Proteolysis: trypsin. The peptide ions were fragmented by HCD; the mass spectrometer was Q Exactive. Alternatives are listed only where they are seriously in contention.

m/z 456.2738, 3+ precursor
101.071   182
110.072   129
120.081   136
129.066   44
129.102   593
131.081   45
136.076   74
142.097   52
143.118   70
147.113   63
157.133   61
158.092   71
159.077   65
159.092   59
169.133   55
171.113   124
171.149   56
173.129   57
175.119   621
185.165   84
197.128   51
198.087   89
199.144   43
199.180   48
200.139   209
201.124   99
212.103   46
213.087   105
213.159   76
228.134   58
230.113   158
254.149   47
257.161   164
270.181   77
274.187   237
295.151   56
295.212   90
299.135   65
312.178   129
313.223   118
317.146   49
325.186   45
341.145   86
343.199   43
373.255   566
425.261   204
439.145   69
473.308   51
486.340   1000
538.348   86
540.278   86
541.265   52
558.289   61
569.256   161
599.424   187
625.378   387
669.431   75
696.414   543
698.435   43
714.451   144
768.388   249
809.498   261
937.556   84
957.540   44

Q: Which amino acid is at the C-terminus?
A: The residue is arginine (R).

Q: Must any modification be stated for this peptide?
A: No, none.

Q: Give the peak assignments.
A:
175.119	y1
274.187	y2
373.255	y3
486.340	y4
599.424	y5
714.451	y6
957.540	y8
200.139	b2
313.223	b3
768.388	b7
158.092	y1-NH3
257.161	y2-NH3
295.212	b3-H2O
197.128	b4-NH3++
254.149	b5-H2O++
171.149	internal-VV-CO
185.165	internal-LV-CO
199.144	internal-VV
213.087	internal-PD
213.159	internal-LV
341.145	internal-PDQ
569.256	internal-PDQDI
101.071	Imm-Q

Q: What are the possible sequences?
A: AKLPDQDILVVR - very strong

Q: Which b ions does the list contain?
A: b2, b3 and b7.

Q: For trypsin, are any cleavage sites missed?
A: Total missed: 1 (after K2).